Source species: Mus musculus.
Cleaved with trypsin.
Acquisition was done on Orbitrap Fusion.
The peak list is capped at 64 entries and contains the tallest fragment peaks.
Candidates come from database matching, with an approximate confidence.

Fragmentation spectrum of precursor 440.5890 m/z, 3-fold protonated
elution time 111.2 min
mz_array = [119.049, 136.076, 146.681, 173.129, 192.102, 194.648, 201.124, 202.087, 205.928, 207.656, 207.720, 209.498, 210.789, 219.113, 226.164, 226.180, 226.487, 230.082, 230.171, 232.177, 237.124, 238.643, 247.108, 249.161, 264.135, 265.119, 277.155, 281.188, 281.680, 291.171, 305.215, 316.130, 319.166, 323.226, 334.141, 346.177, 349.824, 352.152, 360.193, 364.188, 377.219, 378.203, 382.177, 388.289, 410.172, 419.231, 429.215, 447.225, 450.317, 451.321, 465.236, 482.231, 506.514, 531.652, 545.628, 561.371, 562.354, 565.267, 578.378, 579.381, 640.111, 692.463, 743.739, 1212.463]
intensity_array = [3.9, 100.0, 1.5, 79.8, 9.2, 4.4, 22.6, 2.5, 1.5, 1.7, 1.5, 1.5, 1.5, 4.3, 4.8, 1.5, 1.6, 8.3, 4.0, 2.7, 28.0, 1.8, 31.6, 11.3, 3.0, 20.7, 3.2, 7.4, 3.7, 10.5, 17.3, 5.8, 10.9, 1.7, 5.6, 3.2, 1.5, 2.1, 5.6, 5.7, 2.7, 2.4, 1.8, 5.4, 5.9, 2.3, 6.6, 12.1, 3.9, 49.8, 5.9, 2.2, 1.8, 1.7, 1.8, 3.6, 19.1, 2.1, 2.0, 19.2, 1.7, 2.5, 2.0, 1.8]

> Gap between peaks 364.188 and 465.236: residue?
The spacing comes out at 101.048. That corresponds to threonine (T), residue mass 101.048.

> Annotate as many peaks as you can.
| m/z | ion |
|---|---|
| 451.321 | y1 +K[TMTpro] |
| 226.164 | y1++ |
| 579.381 | y2 +Q |
| 692.463 | y3 +I |
| 201.124 | b2 +SL |
| 364.188 | b3 +Y |
| 465.236 | b4 +T |
| 561.371 | y2-H2O |
| 562.354 | y2-NH3 |
| 281.680 | y2-NH3++ |
| 346.177 | b3-H2O |
| 447.225 | b4-H2O |
| 173.129 | a2 |
| 237.124 | int. YT-CO |
| 247.108 | int. YT-H2O |
| 249.161 | int. LY-CO |
| 265.119 | int. YT |
| 277.155 | int. LY |
| 360.193 | int. LYT-H2O |
| 378.203 | int. LYT |
| 136.076 | imm. Y |
| 305.215 | whole tag |

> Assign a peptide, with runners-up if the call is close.
SLYTYIQK[TMTpro] - near certain

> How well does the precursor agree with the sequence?
With a calculated m/z of 440.5892, the error comes to -0.4 ppm.

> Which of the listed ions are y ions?
y1, y2 and y3.

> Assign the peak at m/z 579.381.
Peak m/z 579.381 -> y2: the last 2 residues (QK), charge 1+.

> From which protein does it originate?
Receptor-type tyrosine-protein phosphatase S (Ptprs, B0V2N1), residues 1619 to 1626.